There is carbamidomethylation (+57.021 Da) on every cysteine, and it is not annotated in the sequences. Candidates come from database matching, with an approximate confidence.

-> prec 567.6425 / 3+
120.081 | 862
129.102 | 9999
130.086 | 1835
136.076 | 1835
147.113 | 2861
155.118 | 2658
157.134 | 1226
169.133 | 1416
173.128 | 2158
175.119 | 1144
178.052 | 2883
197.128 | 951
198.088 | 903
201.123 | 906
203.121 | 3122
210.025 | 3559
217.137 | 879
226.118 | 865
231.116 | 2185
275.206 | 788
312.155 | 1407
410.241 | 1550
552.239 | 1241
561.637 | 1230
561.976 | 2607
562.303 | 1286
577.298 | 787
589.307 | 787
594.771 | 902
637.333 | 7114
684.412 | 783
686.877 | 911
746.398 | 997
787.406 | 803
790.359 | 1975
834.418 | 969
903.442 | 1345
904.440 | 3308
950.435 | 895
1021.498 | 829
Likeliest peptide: QSLVPVDKSDDELKK (prob. 0.90)
PTMs: none; Elemental formula: C73H125N19O27; Theoretical neutral mass: 1699.8992 Da; Taxon: Homo sapiens; Neutral mass: 1699.906 Da; Stretches of unproven order: Q1-V4, P5-K8, S9-L13
Marked peaks: 129.102 [y1-H2O]; 130.086 [y1-NH3]; 147.113 [y1]; 198.088 [b2-H2O]; 275.206 [y2]; 312.155 [b3-NH3]; 410.241 [b4-H2O]; 561.637 [parent-H2O 3+]; 637.333 [y11 2+]; 834.418 [y7]

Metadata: Species listed for the study: Homo sapiens and Mus musculus. Enzymatic digestion was performed using trypsin. Which instrument? Q Exactive.